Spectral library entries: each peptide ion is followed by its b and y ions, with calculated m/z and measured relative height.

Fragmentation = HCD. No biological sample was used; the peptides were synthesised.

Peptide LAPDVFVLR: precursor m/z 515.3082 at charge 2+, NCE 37
• 748.435, 1000 y6
• 633.408, 896 y5
• 534.340, 718 y4
• 845.488, 588 y7
• 423.248, 417 y7²⁺
• 175.119, 318 y1
• 387.271, 219 y3
• 185.128, 205 b2
• 288.203, 106 y2
• 916.525, 44 y8

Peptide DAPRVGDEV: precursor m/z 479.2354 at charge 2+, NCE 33
• 771.400, 1000 y7
• 711.342, 365 b7
• 118.086, 281 y1
• 840.385, 272 b8
• 187.071, 181 b2
• 596.315, 115 b6
• 386.203, 104 y7²⁺
• 674.347, 63 y6
• 440.225, 60 b4
• 539.294, 19 b5

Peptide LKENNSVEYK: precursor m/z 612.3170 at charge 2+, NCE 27
• 982.448, 1000 y8
• 555.775, 668 y9²⁺
• 310.176, 440 y2
• 242.186, 342 b2
• 914.458, 304 b8
• 853.405, 193 y7
• 147.113, 161 y1
• 371.229, 127 b3
• 1077.521, 72 b9
• 739.362, 50 y6
• 439.219, 48 y3

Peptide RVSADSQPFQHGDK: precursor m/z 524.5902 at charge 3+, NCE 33
• 828.400, 1000 y7
• 529.273, 914 b5
• 414.704, 518 y7²⁺
• 616.305, 451 b6
• 744.363, 448 b7
• 456.220, 244 y4
• 731.347, 221 y6
• 414.246, 193 b4
• 584.279, 119 y5
• 319.161, 117 y3
• 308.656, 92 b6²⁺
• 147.113, 63 y1
• 343.209, 60 b3
• 713.329, 51 b13²⁺
• 256.177, 37 b2
• 265.140, 34 b5²⁺
• 262.140, 28 y2
• 1116.543, 21 b10
• 988.485, 14 b9
• 372.685, 13 b7²⁺
• 228.614, 13 y4²⁺
• 522.249, 12 y9²⁺
• 627.305, 11 b11²⁺
• 655.815, 7 b12²⁺
• 421.212, 7 b8²⁺
• 366.177, 5 y6²⁺

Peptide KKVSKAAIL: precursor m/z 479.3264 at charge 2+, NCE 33
• 413.779, 1000 b8²⁺
• 701.456, 646 y7
• 713.467, 632 b7
• 829.551, 561 y8
• 357.237, 530 b7²⁺
• 245.186, 465 y2
• 132.102, 338 y1
• 602.387, 295 y6
• 415.279, 274 y8²⁺